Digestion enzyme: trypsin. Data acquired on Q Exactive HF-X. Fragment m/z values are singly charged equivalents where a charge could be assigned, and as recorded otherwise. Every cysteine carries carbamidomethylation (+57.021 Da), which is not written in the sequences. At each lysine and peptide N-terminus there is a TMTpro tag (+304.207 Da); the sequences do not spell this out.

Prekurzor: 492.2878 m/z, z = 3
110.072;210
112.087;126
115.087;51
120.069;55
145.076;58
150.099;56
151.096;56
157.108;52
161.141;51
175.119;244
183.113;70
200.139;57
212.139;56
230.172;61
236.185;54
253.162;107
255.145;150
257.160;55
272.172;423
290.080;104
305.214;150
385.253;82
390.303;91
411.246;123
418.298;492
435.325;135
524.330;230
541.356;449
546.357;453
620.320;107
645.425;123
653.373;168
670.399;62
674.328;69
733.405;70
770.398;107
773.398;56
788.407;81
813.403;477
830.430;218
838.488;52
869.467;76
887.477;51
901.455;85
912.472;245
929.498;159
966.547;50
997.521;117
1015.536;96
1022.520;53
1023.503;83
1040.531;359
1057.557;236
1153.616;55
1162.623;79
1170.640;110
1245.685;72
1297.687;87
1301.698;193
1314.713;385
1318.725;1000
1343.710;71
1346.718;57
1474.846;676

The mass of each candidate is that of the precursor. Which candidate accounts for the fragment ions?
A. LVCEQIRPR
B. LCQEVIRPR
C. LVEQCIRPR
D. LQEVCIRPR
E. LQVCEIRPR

Candidate E.

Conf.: secure, 99%
Fragment assignments: 1474.846 is parent, 418.298 is b1, 813.403 is y6-NH3, 546.357 is b2, 541.356 is y4, 272.172 is y2, 1040.531 is y8-NH3, 912.472 is y7-NH3, 175.119 is y1, 1057.557 is y8, 524.330 is y4-NH3, 830.430 is y6, 653.373 is y5-NH3, 929.498 is y7, 255.145 is y2-NH3, 305.214 is cleaved tag, 112.087 is Imm-R-NH3, 411.246 is y3-NH3, 645.425 is b3, 290.080 is CE internal, 390.303 is a1, 670.399 is y5, 157.108 is y1-H2O